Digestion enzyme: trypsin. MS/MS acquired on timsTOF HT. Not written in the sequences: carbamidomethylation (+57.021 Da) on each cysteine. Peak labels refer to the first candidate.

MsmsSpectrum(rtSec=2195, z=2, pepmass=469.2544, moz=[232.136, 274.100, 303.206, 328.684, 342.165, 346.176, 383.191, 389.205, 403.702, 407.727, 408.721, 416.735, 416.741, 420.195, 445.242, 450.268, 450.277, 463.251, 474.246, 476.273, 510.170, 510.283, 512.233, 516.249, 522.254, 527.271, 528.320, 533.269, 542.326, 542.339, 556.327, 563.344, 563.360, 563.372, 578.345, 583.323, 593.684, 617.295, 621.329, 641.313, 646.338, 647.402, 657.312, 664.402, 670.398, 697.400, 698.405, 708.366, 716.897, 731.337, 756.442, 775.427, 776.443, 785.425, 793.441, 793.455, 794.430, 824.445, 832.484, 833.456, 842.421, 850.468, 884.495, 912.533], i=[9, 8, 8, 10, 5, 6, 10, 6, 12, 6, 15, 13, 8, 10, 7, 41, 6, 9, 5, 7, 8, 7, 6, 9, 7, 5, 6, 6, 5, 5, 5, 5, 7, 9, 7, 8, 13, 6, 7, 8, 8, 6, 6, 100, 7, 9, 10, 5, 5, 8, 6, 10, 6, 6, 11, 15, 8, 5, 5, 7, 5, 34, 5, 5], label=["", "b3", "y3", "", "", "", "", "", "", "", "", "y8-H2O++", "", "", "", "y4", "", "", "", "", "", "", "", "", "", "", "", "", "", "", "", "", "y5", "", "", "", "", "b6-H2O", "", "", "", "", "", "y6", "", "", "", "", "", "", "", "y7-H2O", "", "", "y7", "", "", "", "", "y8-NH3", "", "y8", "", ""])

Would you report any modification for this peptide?
None to report.

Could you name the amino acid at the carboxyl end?
K, that is, lysine.

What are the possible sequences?
SGETLFGVK, secure

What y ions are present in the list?
y3, y4, y5, y6, y7 and y8.

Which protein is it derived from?
Elongation factor 2 (NEF87_004973, A0ABY6HYS0), residues 370 to 378.

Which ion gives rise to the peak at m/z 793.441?
m/z 793.441, ion y7, the last 7 residues (ETLFGVK), charge 1+.

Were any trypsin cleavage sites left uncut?
There are none.